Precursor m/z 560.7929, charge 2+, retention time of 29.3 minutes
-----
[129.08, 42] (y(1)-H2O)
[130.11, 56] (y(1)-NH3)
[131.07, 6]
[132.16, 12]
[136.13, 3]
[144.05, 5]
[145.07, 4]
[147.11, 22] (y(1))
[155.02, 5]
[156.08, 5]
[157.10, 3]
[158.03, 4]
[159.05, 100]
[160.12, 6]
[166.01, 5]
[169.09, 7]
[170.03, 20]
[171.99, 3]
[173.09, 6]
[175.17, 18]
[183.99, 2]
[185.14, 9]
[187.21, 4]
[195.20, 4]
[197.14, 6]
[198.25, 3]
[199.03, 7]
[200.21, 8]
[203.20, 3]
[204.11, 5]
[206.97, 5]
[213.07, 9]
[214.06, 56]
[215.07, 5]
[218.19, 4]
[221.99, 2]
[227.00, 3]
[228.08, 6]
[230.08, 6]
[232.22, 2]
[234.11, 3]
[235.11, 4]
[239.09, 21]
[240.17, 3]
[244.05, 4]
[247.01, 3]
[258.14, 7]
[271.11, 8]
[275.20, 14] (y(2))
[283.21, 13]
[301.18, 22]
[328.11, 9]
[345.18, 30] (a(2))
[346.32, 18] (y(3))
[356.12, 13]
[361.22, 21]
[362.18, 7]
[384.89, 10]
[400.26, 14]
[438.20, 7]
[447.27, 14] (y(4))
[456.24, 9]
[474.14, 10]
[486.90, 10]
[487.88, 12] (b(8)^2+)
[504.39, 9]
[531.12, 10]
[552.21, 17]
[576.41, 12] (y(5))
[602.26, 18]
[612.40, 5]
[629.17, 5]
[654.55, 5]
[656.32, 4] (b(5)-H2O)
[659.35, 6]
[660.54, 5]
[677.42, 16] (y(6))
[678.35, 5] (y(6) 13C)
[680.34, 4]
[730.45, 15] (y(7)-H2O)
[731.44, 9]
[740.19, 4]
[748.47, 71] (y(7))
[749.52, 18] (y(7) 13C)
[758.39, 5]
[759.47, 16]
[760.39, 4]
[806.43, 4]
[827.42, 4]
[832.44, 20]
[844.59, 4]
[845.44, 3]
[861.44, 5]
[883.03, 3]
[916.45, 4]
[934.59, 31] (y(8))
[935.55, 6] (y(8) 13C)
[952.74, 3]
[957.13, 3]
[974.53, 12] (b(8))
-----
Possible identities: {"WWATETAKK": 0.99}
Formula: C53H77N13O14 | Mass error: -0.0 ppm | Intensity explained: 35% | Backbone bonds with an ion: 8 of 8 | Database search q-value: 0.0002 | Protein's organism: Mycolicibacterium smegmatis | Order not shown by the fragments: none

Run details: Origin (species): Mycolicibacterium smegmatis. Sample conditions: material: whole cells; medium: Middlebrook 7H9; time: mid-exponential phase (OD600 0.8); genotype: wild type. Peptides were produced with trypsin as the protease. For these measurements the instrument was Orbitrap Fusion. The fragment scans are low resolution (about ±0.5 m/z).